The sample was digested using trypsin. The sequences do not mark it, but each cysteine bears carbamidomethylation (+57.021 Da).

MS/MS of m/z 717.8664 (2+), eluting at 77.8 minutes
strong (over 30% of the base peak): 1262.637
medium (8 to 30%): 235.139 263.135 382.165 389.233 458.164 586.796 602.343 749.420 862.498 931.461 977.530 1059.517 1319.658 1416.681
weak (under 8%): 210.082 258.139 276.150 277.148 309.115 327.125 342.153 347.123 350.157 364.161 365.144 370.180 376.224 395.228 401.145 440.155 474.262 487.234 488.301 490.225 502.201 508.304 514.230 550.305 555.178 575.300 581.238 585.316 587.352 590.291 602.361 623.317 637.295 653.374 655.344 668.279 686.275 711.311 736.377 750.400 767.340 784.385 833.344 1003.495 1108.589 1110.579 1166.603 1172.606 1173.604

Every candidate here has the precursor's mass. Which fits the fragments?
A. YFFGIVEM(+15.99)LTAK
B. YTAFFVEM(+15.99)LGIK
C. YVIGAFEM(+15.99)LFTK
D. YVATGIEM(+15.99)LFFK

The answer is C.

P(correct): 0.99
Annotated peaks: 395.228 y(3) +FTK, 508.304 y(4) +L, 655.344 y(5) +M(+15.99), 784.385 y(6) +E, 931.461 y(7) +F, 1059.517 y(9) +GA, 1172.606 y(10) +I, 586.796 y(10)++, 263.135 b(2) +YV, 376.224 b(3) +I, 235.139 a(2)
Likely also present: DGPGMDLFNVLEK [z=2] - 458.164 b(5), 686.275 b(7), 749.420 y(6), 833.344 b(8), 862.498 y(7), 977.530 y(8), 1262.637 y(11), 1319.658 y(12)